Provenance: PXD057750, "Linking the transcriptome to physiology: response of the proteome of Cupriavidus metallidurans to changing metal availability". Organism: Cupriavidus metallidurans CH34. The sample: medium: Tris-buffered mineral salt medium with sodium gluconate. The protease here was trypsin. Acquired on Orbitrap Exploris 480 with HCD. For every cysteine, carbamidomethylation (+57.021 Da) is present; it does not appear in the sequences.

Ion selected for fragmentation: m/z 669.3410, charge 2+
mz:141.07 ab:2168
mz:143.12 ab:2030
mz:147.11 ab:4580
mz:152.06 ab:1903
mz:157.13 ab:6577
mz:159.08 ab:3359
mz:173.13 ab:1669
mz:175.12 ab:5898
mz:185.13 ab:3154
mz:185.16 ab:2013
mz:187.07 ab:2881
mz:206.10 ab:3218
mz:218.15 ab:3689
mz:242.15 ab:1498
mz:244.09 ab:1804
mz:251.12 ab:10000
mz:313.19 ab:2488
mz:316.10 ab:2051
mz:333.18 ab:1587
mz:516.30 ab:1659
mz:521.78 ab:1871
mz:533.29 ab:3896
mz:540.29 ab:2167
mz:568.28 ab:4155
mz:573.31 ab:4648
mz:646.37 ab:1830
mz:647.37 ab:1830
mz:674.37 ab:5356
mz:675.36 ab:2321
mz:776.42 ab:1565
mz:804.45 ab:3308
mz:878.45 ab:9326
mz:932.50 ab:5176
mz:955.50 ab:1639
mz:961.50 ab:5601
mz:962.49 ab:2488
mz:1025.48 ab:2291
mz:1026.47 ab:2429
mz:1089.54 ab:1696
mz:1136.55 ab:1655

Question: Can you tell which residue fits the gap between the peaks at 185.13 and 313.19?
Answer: The residue matching the gap of 128.06 is glutamine (Q), residue mass 128.06.

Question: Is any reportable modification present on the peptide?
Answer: Yep: oxidation on M4.

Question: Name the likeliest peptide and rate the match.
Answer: ALQM[Oxidation]GFTGPMLR (99%)

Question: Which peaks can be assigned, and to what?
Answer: y1 175.12 | y4 516.30 | y5 573.31 | y6 674.37 | y8 878.45 | y9 1025.48 | b2 185.13 | b3 313.19 | y10-H2O 2+ 568.28 | a2 157.13 | y9 13C 1026.47

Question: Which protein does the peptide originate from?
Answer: NADH-quinone oxidoreductase subunit D (nuoD, Q1LPW0), residues 235 to 246.

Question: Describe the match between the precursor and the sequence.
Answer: theoretical_mz=669.3389; error=+3.2 ppm.